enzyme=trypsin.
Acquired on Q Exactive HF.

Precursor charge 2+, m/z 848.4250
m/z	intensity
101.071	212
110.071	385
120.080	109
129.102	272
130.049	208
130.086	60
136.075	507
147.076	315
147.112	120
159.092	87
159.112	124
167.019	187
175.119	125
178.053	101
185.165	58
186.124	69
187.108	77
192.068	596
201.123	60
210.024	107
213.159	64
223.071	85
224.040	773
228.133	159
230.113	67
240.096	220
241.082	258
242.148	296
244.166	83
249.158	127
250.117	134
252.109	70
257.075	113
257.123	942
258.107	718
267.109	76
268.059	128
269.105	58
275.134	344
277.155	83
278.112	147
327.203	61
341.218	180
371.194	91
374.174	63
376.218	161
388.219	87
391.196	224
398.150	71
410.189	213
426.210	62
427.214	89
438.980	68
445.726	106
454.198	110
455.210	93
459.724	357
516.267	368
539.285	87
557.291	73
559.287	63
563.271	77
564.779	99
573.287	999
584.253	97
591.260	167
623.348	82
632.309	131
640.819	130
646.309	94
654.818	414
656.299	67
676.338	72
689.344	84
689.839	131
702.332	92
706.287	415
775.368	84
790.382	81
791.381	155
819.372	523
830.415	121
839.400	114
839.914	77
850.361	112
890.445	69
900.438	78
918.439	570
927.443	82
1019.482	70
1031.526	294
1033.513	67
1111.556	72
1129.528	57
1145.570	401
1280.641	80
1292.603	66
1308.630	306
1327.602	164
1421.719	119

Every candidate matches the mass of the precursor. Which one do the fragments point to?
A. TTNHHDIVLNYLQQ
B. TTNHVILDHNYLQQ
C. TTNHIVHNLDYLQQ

A
Looking at matched b and y ions, we get 17 for A, 11 for B and 9 for C.

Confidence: 0.99
Fragment ions:
101.071	Q immonium
110.071	H immonium
130.049	y1-17
136.075	Y immonium
147.076	y1
185.165	int IV-28
213.159	int IV
228.133	int LN
242.148	int LQ
249.158	int YL-28
250.117	int NY-28
252.109	int NH
257.123	y2-18
258.107	y2-17
275.134	y2
277.155	int YL
278.112	int NY
327.203	int VLN
371.194	y3-17
388.219	y3
391.196	int LNY
410.189	b7^2
426.210	a4
454.198	b4
459.724	b8^2
516.267	b9^2
563.271	a5
564.779	b10-17^2
573.287	b10^2
591.260	b5
646.309	b11-17^2
654.818	b11^2
706.287	b6
791.381	a7
819.372	b7
839.914	p-17^2
890.445	a8
900.438	b8-18
918.439	b8
1031.526	b9
1145.570	b10
1280.641	a11
1308.630	b11
1421.719	b12